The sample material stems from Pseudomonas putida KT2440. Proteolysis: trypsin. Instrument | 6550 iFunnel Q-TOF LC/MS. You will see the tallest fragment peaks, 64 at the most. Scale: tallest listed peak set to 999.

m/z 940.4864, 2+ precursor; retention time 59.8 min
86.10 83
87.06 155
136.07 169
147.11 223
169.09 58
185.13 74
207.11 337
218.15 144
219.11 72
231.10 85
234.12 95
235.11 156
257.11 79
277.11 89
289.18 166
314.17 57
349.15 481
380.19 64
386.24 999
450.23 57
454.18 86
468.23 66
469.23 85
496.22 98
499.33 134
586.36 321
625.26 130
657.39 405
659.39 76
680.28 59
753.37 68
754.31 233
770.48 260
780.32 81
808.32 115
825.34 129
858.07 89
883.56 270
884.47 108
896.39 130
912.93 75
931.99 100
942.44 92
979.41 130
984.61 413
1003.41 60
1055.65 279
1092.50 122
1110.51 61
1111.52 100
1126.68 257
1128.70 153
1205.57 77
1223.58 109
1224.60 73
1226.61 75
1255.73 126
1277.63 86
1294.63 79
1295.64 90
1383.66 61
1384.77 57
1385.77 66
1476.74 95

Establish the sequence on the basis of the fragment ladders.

The precursor ion at m/z 940.4864 carries charge 2+, so its neutral mass is 1878.958 Da.

Take water plus a proton (19.018) as the start and read the y series from the C-terminus:
y1 147.11: +128.09 = K
y2 218.15: +71.04 = A
y3 289.18: +71.03 = A
y4 386.24: +97.06 = P
y5 499.33: +113.09 = L/I
y6 586.36: +87.03 = S
y7 657.39: +71.03 = A
y8 770.48: +113.09 = L/I
y9 883.56: +113.08 = L/I
y10 984.61: +101.05 = T
y11 1055.65: +71.04 = A
y12 1126.68: +71.03 = A
y13 1255.73: +129.05 = E
y14 1384.77: +129.04 = E
MH+ minus the last y ion: 495.20 = residues not identified by this step

The b ions, taken from the N-terminus, build up from a proton (1.007):
b2 235.11: +234.10 = a gap (could be A + Y, or F + S, or H + P, in either order)
b3 349.15: +114.04 = N
b4 496.22: +147.07 = F
b5 625.26: +129.04 = E
b6 754.31: +129.05 = E
b7 825.34: +71.03 = A
b8 896.39: +71.05 = A
b10 1110.51: +214.12 = a gap (could be L/I + T, in either order)
b11 1223.58: +113.07 = L/I
b12 1294.63: +71.05 = A

Sequence with mass gaps: [234.10 Da]NFEEAATLLASLPAAK. Mass does not tell L from I, so L stands for either.

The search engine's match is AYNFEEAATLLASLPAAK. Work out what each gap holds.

The gap of 234.10 is AY, calculated 234.100.
Total: 1878.973 Da calculated, 1878.958 Da from the precursor.

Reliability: confident, 99%
Identified fragments: immonium L/I = 86.10 | immonium N = 87.06 | immonium Y = 136.07 | y1 = 147.11 | internal LA = 185.13 | a2 = 207.11 | y2 = 218.15 | b2 = 235.11 | y3 = 289.18 | b3 = 349.15 | y4 = 386.24 | a4 = 468.23 | b4 = 496.22 | y5 = 499.33 | y6 = 586.36 | b5 = 625.26 | y7 = 657.39 | b6 = 754.31 | y8 = 770.48 | b7-NH3 = 808.32 | b7 = 825.34 | y9 = 883.56 | b8 = 896.39 | p-NH3++ = 931.99 | b9-H2O = 979.41 | y10 = 984.61 | y11 = 1055.65 | b10-H2O = 1092.50 | b10 = 1110.51 | y12 = 1126.68 | b11-H2O = 1205.57 | b11 = 1223.58 | y13 = 1255.73 | b12 = 1294.63 | b12 isotope = 1295.64 | y14 = 1384.77 | y14 isotope = 1385.77 | b14-H2O = 1476.74